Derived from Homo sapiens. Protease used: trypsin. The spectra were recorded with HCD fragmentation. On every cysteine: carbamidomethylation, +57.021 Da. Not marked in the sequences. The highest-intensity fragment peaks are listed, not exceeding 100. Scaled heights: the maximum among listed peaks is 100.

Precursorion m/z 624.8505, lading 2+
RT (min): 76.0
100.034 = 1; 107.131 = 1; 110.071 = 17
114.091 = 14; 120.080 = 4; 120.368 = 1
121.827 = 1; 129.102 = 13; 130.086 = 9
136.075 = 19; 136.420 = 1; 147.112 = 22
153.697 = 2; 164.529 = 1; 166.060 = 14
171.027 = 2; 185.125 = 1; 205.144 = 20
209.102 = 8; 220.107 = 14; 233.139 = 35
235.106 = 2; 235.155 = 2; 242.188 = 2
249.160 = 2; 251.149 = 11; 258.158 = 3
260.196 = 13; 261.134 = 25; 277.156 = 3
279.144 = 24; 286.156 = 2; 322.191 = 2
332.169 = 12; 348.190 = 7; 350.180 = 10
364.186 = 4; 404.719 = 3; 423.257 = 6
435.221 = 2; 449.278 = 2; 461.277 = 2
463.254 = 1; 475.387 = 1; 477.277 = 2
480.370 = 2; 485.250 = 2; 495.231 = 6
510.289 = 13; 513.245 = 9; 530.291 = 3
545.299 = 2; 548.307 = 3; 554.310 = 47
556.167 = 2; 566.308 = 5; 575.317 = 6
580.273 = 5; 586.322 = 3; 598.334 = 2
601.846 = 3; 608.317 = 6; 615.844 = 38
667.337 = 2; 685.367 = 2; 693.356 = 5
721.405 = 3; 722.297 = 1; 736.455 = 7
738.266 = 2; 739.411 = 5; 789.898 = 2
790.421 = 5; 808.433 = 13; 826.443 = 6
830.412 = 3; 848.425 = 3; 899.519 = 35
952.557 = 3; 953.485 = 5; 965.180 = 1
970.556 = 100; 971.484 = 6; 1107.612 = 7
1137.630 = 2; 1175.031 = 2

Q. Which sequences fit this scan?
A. [Acetyl]-VHAYIISYLK
Assignment confidence: secure, 99%

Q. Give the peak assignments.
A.
ion	m/z
y1+	147.112
y2+	260.196
y3+	423.257
y4+	510.289
y6+	736.455
y7+	899.519
y8+	970.556
y9+	1107.612
y9++	554.310
b2+	279.144
b3+	350.180
b4+	513.245
b6+	739.411
b7+	826.443
y1-H2O+	129.102
y1-NH3+	130.086
b2-H2O+	261.134
b3-H2O+	332.169
b4-H2O+	495.231
b5-H2O+	608.317
b6-H2O+	721.405
b7-H2O+	808.433
b7-H2O++	404.719
b8-H2O+	971.484
a1+	114.091
a2+	251.149
a4+	485.250
p-H2O++	615.844
HA internal	209.102
AY internal	235.106
AYI internal	348.190
ISY internal	364.186
AYII internal	461.277
imm. H	110.071
imm. Y	136.075

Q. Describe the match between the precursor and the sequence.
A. We calculate m/z 624.8530, so the error is -4.0 ppm.

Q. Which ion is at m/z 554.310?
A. Assignment for m/z 554.310: y9++, i.e. the last 9 residues (HAYIISYLK), charge 2+.

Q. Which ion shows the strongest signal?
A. Peak at m/z 970.556, assigned y8+: the last 8 residues (AYIISYLK), charge 1+.

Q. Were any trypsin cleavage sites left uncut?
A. None were missed.